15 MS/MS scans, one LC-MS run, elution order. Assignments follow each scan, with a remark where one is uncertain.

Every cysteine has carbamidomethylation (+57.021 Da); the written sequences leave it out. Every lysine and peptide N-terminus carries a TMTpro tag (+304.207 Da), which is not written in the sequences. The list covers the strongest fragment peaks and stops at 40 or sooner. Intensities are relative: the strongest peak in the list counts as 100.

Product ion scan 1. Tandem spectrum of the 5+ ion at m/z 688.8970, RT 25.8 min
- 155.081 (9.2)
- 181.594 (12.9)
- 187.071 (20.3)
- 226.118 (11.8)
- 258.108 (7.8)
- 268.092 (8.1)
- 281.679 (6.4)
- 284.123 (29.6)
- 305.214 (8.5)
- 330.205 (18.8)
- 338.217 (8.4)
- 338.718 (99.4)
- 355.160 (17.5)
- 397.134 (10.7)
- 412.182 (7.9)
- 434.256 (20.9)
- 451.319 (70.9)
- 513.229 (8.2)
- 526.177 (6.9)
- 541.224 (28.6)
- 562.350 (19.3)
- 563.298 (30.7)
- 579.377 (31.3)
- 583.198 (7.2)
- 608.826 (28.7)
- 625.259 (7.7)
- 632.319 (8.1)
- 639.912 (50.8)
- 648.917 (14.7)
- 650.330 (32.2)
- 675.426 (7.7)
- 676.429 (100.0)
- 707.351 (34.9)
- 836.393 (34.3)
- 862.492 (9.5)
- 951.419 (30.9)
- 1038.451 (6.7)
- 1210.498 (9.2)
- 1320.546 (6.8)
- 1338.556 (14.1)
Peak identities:
- PG internal, 155.081
- GE internal, 187.071
- PQ internal, 226.118
- GEA internal, 258.108
- y2-NH3++, 281.679
- PGE internal, 284.123
- whole tag, 305.214
- y3-NH3++, 330.205
- y3++, 338.718
- EPQ internal, 355.160
- GEPQ internal, 412.182
- b1+, 434.256
- y1+, 451.319
- PGEAGE internal, 541.224
- y2-NH3+, 562.350
- b2+, 563.298
- y2+, 579.377
- y9++, 608.826
- b3-H2O+, 632.319
- b3+, 650.330
- y3+, 676.429
- b4+, 707.351
- b5+, 836.393
- y5+, 862.492
- b6+, 951.419
- b7+, 1038.451
- b9+, 1210.498
- b11-H2O+, 1320.546
- b11+, 1338.556
Potential peptides:
1) EESGEDSGDGASSEEEGST[+79.9663]PGEAGEPQK	low, 40%
2) EESGEDSGDGASS[+79.9663]EEEGSTPGEAGEPQK	very low, 25%
3) EESGEDSGDGASSEEEGS[+79.9663]TPGEAGEPQK	very low, 20%
4) EESGEDSGDGAS[+79.9663]SEEEGSTPGEAGEPQK	very low, 10%

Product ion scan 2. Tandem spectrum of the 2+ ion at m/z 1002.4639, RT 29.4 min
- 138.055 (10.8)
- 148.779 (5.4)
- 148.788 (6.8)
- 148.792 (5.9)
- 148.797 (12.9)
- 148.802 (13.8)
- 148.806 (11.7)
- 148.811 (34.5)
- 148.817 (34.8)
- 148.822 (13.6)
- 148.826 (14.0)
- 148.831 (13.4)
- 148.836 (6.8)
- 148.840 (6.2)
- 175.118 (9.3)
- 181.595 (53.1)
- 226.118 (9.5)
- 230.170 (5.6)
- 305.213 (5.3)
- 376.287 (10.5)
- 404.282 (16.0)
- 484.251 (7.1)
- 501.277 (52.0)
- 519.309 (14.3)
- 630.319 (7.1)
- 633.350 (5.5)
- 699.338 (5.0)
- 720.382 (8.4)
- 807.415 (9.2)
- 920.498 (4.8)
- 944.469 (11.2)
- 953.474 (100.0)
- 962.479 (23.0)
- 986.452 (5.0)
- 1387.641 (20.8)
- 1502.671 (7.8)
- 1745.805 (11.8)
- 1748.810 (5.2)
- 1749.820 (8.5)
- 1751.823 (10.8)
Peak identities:
- y1+, 175.118
- PQ internal, 226.118
- whole tag, 305.213
- a1+, 376.287
- b1+, 404.282
- y4-NH3+, 484.251
- y4+, 501.277
- b2+, 519.309
- y5+, 630.319
- b3+, 633.350
- y6-H3PO4+, 699.338
- b4+, 720.382
- b5+, 807.415
- b6+, 920.498
- precursor-H3PO4++, 953.474
- y9-H3PO4+, 986.452
- y13-H3PO4+, 1387.641
- y14-H3PO4+, 1502.671
Potential peptides:
1) VDNSSLTGES[+79.9663]EPQTR	high, 95%
Calculated mass: 2002.9169 Da

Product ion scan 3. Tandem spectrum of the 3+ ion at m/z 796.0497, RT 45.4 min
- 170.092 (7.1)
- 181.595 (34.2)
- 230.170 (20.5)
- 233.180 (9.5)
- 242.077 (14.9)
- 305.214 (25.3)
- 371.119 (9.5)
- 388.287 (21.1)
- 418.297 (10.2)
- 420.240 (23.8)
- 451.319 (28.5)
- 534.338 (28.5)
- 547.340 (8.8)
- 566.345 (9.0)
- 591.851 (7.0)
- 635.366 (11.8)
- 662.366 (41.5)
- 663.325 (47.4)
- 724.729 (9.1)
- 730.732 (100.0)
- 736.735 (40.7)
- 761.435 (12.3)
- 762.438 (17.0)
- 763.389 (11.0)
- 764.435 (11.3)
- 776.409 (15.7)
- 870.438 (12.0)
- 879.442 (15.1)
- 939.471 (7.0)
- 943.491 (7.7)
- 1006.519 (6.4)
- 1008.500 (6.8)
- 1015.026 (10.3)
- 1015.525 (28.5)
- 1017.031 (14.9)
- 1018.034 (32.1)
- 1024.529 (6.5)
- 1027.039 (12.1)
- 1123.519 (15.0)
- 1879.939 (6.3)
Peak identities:
- whole tag, 305.214
- b1+, 420.240
- y1+, 451.319
- y4-H3PO4++, 534.338
- y2+, 566.345
- y5-H3PO4++, 591.851
- y3-H3PO4+, 635.366
- b3+, 663.325
- precursor-H3PO4+++, 763.389
- b4+, 776.409
- b5+, 939.471
- b6-H3PO4+, 1008.500
- b7-H3PO4+, 1123.519
Potential peptides:
1) DQDLYS[+79.9663]DKS[+79.9663]DK	very high, 99%
Calculated mass: 2385.1324 Da
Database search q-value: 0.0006

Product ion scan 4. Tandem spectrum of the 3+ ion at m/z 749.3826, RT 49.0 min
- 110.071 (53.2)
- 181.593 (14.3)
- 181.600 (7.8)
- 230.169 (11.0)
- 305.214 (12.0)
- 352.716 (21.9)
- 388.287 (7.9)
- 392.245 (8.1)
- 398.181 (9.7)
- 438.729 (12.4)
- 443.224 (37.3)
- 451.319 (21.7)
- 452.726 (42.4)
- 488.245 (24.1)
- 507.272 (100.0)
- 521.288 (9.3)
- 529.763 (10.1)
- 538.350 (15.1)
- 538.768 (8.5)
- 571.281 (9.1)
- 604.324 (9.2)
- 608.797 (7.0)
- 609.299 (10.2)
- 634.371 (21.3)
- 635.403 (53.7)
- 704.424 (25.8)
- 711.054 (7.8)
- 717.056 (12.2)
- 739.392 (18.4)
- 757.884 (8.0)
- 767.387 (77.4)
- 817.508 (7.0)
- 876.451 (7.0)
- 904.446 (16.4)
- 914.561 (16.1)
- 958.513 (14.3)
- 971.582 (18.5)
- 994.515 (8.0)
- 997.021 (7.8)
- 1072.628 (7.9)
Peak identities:
- immonium H, 110.071
- whole tag, 305.214
- y4-H3PO4++, 352.716
- b1+, 392.245
- PYH internal, 398.181
- y1+, 451.319
- b5++, 452.726
- b6++, 488.245
- b2+, 507.272
- b7-H2O++, 529.763
- y2+, 538.350
- b7++, 538.768
- b3+, 604.324
- b9-H2O++, 608.797
- b9-H2O++ isotope, 609.299
- y3+, 635.403
- y4-H3PO4+, 704.424
- a4+, 739.392
- b4+, 767.387
- y5-H3PO4+, 817.508
- a5+, 876.451
- b5+, 904.446
- y6-H3PO4+, 914.561
- y7-H3PO4+, 971.582
- y8-H3PO4+, 1072.628
Potential peptides:
1) SDPYHATTGPLS[+79.9663]PSK	very high, 99%
Calculated mass: 2245.1277 Da
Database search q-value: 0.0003

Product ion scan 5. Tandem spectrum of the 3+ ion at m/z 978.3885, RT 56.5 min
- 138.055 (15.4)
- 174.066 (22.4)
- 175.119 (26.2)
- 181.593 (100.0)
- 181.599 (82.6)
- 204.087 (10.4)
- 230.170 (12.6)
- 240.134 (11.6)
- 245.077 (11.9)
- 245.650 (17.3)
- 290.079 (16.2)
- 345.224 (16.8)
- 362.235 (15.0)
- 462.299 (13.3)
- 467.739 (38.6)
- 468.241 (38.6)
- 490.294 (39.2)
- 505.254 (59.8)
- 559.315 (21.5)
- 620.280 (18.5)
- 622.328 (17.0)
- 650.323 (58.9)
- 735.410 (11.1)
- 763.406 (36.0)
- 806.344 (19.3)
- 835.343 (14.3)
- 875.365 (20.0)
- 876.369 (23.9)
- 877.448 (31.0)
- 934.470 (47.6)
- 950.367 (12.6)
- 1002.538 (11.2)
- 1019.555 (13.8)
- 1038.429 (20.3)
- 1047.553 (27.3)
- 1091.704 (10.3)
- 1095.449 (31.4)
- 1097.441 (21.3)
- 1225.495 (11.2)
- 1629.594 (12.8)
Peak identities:
- y1+, 175.119
- DE internal, 245.077
- CE internal, 290.079
- y3+, 345.224
- b1+, 362.235
- a2+, 462.299
- b2+, 490.294
- y4+, 505.254
- y5+, 620.280
- a3+, 622.328
- b3+, 650.323
- a4+, 735.410
- b4+, 763.406
- y7+, 806.344
- y8-H3PO4+, 875.365
- b5+, 877.448
- b6+, 934.470
- a7+, 1019.555
- y9-H3PO4+, 1038.429
- b7+, 1047.553
- y10-H3PO4+, 1095.449
Potential peptides:
1) GQCLNGLCECDEGYS[+79.9663]GEDCGIR	very high, 99%
Calculated mass: 2932.1458 Da

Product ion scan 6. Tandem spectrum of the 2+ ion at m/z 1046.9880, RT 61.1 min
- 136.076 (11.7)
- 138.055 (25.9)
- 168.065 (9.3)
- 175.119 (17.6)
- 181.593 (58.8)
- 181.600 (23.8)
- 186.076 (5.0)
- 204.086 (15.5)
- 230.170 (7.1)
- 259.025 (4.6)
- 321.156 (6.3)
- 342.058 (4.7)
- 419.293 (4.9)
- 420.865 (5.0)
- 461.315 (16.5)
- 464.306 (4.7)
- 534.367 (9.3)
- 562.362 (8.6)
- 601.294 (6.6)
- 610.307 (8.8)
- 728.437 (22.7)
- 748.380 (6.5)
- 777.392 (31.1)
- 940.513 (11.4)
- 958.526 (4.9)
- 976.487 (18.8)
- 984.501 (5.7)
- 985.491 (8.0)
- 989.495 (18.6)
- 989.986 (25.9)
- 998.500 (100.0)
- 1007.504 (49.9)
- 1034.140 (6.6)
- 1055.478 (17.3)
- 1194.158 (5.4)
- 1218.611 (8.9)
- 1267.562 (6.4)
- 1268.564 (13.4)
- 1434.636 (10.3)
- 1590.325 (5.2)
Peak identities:
- immonium Y, 136.076
- y1+, 175.119
- y2-NH3+, 321.156
- b1+, 461.315
- a2+, 534.367
- b2+, 562.362
- b4-H3PO4+, 728.437
- y5+, 777.392
- b6-H3PO4+, 940.513
- y7+, 1055.478
- b8-H3PO4+, 1218.611
- y9+, 1267.562
Potential peptides:
1) RTPS[+79.9663]PDYDLYYYR	very high, 98%
Calculated mass: 2091.9628 Da
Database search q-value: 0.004

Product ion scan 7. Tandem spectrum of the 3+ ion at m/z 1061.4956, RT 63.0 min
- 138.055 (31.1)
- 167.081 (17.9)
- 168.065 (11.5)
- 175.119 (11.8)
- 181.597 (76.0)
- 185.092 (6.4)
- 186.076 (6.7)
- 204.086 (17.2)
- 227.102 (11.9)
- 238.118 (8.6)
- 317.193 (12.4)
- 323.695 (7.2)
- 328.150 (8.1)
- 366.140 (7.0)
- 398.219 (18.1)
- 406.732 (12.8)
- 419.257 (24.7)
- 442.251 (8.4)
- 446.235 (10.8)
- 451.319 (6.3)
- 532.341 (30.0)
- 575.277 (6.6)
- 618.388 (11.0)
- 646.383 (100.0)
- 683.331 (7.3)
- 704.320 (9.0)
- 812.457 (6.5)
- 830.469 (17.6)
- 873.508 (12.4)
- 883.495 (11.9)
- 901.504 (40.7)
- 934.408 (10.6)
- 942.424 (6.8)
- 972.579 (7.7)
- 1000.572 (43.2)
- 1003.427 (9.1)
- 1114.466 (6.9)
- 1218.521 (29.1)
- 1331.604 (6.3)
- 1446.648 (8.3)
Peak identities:
- PS-H2O internal, 167.081
- y1+, 175.119
- PS internal, 185.092
- PE internal, 227.102
- y3+, 317.193
- PET internal, 328.150
- b1+, 419.257
- y4+, 446.235
- b2+, 532.341
- y5+, 575.277
- a3+, 618.388
- b3+, 646.383
- PETQNL internal, 683.331
- y6+, 704.320
- b5-H2O+, 812.457
- b5+, 830.469
- a6+, 873.508
- b6-H2O+, 883.495
- b6+, 901.504
- y8+, 934.408
- a7+, 972.579
- b7+, 1000.572
- y9-H3PO4+, 1003.427
- y11-H3PO4+, 1218.521
- y12-H3PO4+, 1331.604
Potential peptides:
1) NLNPSAVPSPETQNLSQS[+79.9663]TEEEEAAR	high, 90%
2) NLNPSAVPSPETQNLS[+79.9663]QSTEEEEAAR	very low, 5%
Calculated mass: 3181.4737 Da

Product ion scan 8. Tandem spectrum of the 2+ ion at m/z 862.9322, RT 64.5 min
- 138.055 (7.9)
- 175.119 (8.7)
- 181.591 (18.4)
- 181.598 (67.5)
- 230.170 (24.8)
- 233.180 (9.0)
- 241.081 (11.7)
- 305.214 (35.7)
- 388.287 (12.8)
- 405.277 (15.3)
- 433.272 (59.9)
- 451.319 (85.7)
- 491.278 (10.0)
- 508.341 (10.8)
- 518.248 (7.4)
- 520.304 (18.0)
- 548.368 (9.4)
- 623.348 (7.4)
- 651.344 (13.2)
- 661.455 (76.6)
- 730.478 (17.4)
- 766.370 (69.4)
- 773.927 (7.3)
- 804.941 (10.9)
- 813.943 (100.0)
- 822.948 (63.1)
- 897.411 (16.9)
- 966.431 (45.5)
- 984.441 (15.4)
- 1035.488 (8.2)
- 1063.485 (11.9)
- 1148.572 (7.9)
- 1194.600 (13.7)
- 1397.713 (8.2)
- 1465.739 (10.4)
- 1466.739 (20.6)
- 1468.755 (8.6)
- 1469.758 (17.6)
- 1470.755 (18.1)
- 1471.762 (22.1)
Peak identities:
- whole tag, 305.214
- a1+, 405.277
- b1+, 433.272
- y1+, 451.319
- b2+, 520.304
- a3+, 623.348
- b3+, 651.344
- y3+, 661.455
- y4-H3PO4+, 730.478
- b4+, 766.370
- precursor-H3PO4++, 813.943
- b5+, 897.411
- b6-H3PO4+, 966.431
- b7-H3PO4+, 1063.485
Potential peptides:
1) QSMDMS[+79.9663]PIK	very high, 99%
Calculated mass: 1723.8535 Da
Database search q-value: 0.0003

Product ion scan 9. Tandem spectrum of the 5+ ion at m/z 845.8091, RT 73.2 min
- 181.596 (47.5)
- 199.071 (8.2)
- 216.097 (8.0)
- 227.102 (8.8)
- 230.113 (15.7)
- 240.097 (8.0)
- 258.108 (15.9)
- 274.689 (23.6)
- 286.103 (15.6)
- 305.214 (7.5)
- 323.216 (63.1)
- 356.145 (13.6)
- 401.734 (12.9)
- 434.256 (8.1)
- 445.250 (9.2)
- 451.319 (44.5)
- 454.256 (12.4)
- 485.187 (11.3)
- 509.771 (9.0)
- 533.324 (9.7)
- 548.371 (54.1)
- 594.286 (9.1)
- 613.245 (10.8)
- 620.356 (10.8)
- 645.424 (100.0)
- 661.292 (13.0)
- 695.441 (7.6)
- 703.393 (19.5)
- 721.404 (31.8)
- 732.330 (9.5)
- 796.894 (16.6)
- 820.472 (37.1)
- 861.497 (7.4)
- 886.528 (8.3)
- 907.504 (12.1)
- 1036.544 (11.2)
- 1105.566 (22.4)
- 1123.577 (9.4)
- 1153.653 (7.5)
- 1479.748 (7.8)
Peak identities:
- QS internal, 216.097
- EP internal, 227.102
- QE-CO internal, 230.113
- QE-H2O internal, 240.097
- QE internal, 258.108
- y2++, 274.689
- whole tag, 305.214
- y3++, 323.216
- PEE internal, 356.145
- b1+, 434.256
- y1+, 451.319
- PEEE internal, 485.187
- b2+, 533.324
- y2+, 548.371
- PPQEAA internal, 594.286
- PEEEQ internal, 613.245
- b3+, 620.356
- y3+, 645.424
- b4-H2O+, 703.393
- b4+, 721.404
- b5+, 820.472
- y5+, 861.497
- b6+, 907.504
- b7+, 1036.544
- b8-H2O+, 1105.566
- b8+, 1123.577
- b11+, 1479.748
Potential peptides:
1) EVSTVSESVQEPLSS[+79.9663]PPQEAAPEEEQSQSEPPK	low, 50%
2) EVSTVSESVQEPLSSPPQEAAPEEEQS[+79.9663]QSEPPK	very low, 25%
3) EVSTVSESVQEPLS[+79.9663]SPPQEAAPEEEQSQSEPPK	very low, 10%

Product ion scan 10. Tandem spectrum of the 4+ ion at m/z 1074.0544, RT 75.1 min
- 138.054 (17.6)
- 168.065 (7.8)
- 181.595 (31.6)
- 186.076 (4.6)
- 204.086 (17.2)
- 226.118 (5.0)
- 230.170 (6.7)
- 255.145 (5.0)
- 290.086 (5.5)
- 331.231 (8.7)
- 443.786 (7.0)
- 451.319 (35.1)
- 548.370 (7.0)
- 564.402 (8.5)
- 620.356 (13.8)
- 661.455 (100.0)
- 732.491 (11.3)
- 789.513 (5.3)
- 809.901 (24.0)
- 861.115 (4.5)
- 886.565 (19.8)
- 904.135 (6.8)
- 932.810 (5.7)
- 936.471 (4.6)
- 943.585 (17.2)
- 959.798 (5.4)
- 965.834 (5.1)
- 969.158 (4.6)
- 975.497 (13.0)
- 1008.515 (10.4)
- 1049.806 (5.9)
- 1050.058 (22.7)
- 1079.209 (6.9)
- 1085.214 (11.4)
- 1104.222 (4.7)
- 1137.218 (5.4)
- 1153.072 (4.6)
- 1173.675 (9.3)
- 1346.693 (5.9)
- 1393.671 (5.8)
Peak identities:
- PGA internal, 226.118
- y3++, 331.231
- y6++, 443.786
- y1+, 451.319
- y2+, 564.402
- b3+, 620.356
- y3+, 661.455
- y4+, 732.491
- y5+, 789.513
- b14-H3PO4++, 809.901
- y6+, 886.565
- b16-H3PO4++, 936.471
- y7+, 943.585
- y9+, 1173.675
- b12+, 1393.671
Potential peptides:
1) SLDGAAAAESTDRS[+79.9663]PRPTSAPAIAQSQVTEGPGAPIK	high, 85%
Calculated mass: 4292.1935 Da

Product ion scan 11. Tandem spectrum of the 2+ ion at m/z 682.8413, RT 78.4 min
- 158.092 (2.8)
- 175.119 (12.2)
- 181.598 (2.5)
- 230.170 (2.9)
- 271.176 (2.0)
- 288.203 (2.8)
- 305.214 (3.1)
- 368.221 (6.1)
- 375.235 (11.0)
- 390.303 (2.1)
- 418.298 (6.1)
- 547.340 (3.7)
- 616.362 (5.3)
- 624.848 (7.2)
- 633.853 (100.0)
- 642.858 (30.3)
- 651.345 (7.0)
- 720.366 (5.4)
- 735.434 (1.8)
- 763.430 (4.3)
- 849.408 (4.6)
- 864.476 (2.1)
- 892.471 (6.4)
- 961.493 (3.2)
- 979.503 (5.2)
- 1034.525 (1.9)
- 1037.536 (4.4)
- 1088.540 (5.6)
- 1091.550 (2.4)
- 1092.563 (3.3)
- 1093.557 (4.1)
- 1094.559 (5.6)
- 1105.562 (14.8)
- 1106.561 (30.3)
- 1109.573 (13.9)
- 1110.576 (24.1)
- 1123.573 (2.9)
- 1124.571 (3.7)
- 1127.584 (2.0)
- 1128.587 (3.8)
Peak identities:
- y1-NH3+, 158.092
- y1+, 175.119
- y2-NH3+, 271.176
- y2+, 288.203
- whole tag, 305.214
- y3+, 375.235
- a1+, 390.303
- b1+, 418.298
- b2+, 547.340
- b3-H3PO4+, 616.362
- precursor-H3PO4++, 633.853
- y5+, 651.345
- y6-H3PO4+, 720.366
- b4-H3PO4+, 763.430
- y7-H3PO4+, 849.408
- b5-H3PO4+, 892.471
- b6-H3PO4+, 979.503
Potential peptides:
1) LES[+79.9663]FESLR	very high, 99%
Calculated mass: 1363.6709 Da
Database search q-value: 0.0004

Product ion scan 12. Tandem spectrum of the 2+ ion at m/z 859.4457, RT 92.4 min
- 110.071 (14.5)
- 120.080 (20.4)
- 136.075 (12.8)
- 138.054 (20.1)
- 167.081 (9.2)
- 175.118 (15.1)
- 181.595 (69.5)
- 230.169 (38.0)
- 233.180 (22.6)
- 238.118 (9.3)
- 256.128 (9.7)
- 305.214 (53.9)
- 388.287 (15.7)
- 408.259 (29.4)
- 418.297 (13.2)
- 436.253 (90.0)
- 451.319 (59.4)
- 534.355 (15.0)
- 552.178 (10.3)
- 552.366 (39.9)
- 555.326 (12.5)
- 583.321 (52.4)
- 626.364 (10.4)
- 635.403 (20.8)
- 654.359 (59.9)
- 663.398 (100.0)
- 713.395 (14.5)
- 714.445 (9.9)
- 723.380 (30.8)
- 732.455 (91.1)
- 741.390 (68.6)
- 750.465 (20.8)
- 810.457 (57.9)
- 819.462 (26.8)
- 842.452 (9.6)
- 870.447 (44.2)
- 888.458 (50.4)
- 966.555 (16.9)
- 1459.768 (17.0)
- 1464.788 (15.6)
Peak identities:
- immonium F, 120.080
- whole tag, 305.214
- a1+, 408.259
- b1+, 436.253
- y1+, 451.319
- y2-H2O+, 534.355
- y2+, 552.366
- a2+, 555.326
- b2+, 583.321
- a3+, 626.364
- y3-H3PO4+, 635.403
- b3+, 654.359
- a4+, 713.395
- b4-H2O+, 723.380
- y4-H3PO4+, 732.455
- b4+, 741.390
- precursor-H3PO4++, 810.457
- b5-H2O+, 870.447
- b5+, 888.458
- y6-H3PO4+, 966.555
Potential peptides:
1) MFASFPT[+79.9663]TK	high, 90%
2) MFASFPTT[+79.9663]K	very low, 5%
Calculated mass: 1716.8807 Da

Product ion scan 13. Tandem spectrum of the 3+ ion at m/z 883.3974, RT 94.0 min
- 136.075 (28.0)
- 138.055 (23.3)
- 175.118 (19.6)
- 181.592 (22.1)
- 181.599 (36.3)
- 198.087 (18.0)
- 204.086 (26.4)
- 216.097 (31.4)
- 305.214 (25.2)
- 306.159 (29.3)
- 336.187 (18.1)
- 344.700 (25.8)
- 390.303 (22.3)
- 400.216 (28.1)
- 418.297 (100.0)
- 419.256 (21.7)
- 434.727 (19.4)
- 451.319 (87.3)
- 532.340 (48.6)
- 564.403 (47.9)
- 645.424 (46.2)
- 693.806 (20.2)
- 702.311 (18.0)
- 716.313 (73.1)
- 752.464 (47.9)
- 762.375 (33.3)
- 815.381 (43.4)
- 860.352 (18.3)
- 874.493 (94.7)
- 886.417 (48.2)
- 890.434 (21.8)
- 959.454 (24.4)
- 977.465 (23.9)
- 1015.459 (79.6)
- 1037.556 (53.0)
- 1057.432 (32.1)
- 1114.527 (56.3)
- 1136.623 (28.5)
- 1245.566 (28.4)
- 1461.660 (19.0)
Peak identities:
- y1+, 175.118
- QS-H2O internal, 198.087
- QS internal, 216.097
- whole tag, 305.214
- y2+, 306.159
- a1+, 390.303
- b1+, 418.297
- y6+, 716.313
- b4-H3PO4+, 762.375
- y7+, 815.381
- b4+, 860.352
- y8+, 886.417
- b5-H3PO4+, 890.434
- b6-H3PO4+, 977.465
- y9+, 1015.459
- b6-H2O+, 1057.432
- y10+, 1114.527
- y11+, 1245.566
Potential peptides:
1) LCS[+79.9663]DQSLNTMVEAVGSHEMR	very high, 99%
Calculated mass: 2647.1766 Da
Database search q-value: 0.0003

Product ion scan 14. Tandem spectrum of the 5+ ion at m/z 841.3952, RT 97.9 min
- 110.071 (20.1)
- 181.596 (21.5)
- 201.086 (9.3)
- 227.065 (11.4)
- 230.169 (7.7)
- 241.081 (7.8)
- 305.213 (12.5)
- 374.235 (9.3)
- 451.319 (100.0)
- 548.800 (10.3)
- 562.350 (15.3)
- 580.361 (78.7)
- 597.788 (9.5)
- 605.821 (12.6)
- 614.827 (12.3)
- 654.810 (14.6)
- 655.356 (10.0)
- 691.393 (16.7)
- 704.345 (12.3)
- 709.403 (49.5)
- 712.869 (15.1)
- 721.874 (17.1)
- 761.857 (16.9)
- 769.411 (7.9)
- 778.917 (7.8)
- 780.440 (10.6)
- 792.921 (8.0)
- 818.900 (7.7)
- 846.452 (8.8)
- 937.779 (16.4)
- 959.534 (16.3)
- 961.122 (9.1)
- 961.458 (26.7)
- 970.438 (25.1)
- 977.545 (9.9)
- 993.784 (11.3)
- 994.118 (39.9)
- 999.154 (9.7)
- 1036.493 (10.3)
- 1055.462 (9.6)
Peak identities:
- immonium H, 110.071
- EA internal, 201.086
- whole tag, 305.213
- y1+, 451.319
- b7-H3PO4++, 548.800
- y2-H2O+, 562.350
- y2+, 580.361
- b7++, 597.788
- b8-H3PO4++, 605.821
- b8++, 654.810
- b9-H3PO4++, 655.356
- y3-H2O+, 691.393
- b9++, 704.345
- y3+, 709.403
- b10++, 761.857
- b11-H3PO4++, 769.411
- y4+, 780.440
- b5-H3PO4+, 846.452
- b6-H3PO4+, 959.534
- y14++, 961.458
- b23+++, 993.784
Potential peptides:
1) S[+79.9663]LEETLHNVDLSSDDELPRDEEALEDSAEEK	moderate, 70%
2) SLEET[+79.9663]LHNVDLSSDDELPRDEEALEDSAEEK	very low, 20%

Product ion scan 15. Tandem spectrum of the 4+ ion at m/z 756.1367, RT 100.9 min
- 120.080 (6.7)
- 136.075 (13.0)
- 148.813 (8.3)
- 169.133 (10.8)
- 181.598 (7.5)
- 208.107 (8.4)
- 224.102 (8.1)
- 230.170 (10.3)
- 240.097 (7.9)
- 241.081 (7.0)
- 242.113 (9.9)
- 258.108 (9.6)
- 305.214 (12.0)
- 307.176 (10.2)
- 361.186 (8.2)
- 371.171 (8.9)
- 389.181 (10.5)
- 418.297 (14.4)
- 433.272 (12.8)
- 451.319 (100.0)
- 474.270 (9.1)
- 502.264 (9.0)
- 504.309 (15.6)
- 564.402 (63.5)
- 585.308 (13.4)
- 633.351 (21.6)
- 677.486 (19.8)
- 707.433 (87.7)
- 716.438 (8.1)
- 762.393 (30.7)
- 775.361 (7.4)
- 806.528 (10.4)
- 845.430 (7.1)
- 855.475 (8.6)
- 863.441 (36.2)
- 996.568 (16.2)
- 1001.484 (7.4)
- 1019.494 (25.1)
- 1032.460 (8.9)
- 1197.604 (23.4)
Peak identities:
- immonium F, 120.080
- PGS-H2O internal, 224.102
- EQ-H2O internal, 240.097
- PGS internal, 242.113
- EQ internal, 258.108
- whole tag, 305.214
- PGSF internal, 389.181
- b1+, 433.272
- y1+, 451.319
- PGSFL internal, 502.264
- b2+, 504.309
- y2+, 564.402
- b3+, 633.351
- y3+, 677.486
- b4+, 762.393
- y4+, 806.528
- b5-H2O+, 845.430
- b5+, 863.441
- b7-H3PO4+, 1019.494
Potential peptides:
1) QAEETSS[+79.9663]PVPGSFLSGEQELIK	moderate, 65%
2) QAEETS[+79.9663]SPVPGSFLSGEQELIK	very low, 15%
3) QAEETSSPVPGSFLS[+79.9663]GEQELIK	very low, 5%
4) QAEETSSPVPGS[+79.9663]FLSGEQELIK	very low, 5%

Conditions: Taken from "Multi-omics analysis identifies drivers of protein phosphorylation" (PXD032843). The analysed material came from Mus musculus. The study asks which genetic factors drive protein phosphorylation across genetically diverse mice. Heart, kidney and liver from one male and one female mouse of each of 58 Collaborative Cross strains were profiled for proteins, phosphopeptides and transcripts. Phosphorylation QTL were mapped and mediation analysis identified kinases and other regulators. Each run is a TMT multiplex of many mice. The sample: strain: Collaborative Cross strains (mixed in multiplex); material: heart; treatment: fasted 6 hours; extract: Fe-NTA phosphopeptide enrichment; multiplexed samples: male and female mice of 58 Collaborative Cross strains plus pooled reference. Enzyme: trypsin. Fragmentation = HCD.